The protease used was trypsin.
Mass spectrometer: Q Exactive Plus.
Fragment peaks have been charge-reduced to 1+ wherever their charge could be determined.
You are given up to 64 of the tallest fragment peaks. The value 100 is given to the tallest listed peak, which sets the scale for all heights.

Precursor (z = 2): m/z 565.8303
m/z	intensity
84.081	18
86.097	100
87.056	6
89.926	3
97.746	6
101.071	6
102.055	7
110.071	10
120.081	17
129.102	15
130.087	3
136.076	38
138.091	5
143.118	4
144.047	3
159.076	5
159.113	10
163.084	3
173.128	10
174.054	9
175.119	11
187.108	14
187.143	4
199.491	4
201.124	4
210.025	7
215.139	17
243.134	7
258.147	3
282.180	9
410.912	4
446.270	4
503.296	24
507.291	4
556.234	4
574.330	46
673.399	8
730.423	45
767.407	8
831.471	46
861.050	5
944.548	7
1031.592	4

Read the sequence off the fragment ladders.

Precursor: m/z 565.8303; charge: 2+; neutral mass: 1129.646 Da.

y fragments, read from the C-terminus, starting with one water and one proton (19.018):
y1 175.119: +156.101 = R
y? 446.270: +271.151 = a stretch of undetermined residues
y? 503.296: +57.026 = G
y? 574.330: +71.034 = A
y? 673.399: +99.069 = V
y? 730.423: +57.024 = G
y? 831.471: +101.048 = T
y? 944.548: +113.077 = L/I
y? 1031.592: +87.044 = S
Difference between MH+ and the last y ion: 99.06 = V

That gives VSLTGVAG[271.151]R; these steps do not settle the rest. Each L may be isoleucine.

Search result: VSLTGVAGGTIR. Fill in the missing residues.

271.151: GTI, 271.153 by calculation
Calculated mass 1129.646 Da; observed 1129.646 Da.

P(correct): 0.99
Annotation: immonium L/I (86.10); int(TG) (159.08); a2 (159.11); int(SL-28) (173.13); y1 (175.12); b2 (187.11); int(LT-28) (187.14); int(SL) (201.12); int(LT) (215.14); int(TGV) (258.15); b3-18 (282.18); y4 (446.27); y5 (503.30); y11-18^2+ (507.29); y6 (574.33); y7 (673.40); y8 (730.42); y9 (831.47); y10 (944.55); y11 (1031.59)